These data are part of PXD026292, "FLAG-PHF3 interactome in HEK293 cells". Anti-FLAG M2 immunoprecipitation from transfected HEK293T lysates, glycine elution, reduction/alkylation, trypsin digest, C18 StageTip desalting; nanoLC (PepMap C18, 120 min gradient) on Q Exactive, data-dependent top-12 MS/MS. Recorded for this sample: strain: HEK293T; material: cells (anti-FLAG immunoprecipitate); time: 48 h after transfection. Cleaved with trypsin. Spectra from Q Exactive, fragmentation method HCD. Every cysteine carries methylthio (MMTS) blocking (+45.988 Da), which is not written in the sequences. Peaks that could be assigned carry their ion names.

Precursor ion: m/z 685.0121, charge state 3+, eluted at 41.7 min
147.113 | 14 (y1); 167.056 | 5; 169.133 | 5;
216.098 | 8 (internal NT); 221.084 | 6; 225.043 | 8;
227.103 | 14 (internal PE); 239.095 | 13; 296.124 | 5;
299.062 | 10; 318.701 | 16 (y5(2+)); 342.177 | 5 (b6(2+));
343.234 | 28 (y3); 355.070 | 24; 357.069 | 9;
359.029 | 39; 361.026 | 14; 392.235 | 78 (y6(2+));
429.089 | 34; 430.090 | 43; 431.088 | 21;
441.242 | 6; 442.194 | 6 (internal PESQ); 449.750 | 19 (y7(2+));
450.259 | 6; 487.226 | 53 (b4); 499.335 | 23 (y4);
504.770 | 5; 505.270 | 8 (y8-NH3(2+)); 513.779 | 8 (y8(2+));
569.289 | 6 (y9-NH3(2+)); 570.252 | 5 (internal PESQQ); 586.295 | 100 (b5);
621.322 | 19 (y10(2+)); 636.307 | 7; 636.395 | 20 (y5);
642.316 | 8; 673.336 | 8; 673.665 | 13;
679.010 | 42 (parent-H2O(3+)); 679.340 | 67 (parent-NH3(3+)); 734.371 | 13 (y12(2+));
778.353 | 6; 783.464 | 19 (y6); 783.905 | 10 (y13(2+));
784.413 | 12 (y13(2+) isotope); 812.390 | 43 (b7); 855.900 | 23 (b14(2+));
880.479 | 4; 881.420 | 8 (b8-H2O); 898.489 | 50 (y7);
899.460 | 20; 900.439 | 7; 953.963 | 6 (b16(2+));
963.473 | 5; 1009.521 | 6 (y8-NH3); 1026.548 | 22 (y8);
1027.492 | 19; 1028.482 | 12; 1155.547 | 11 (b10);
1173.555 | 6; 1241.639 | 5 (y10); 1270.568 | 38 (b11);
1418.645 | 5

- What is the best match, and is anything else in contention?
  - RNTDVPESQQN[Deamidated]FHRPVK (high)

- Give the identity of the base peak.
  The m/z 586.295 peak is b5, meaning the first 5 residues (RNTDV), charge 1+.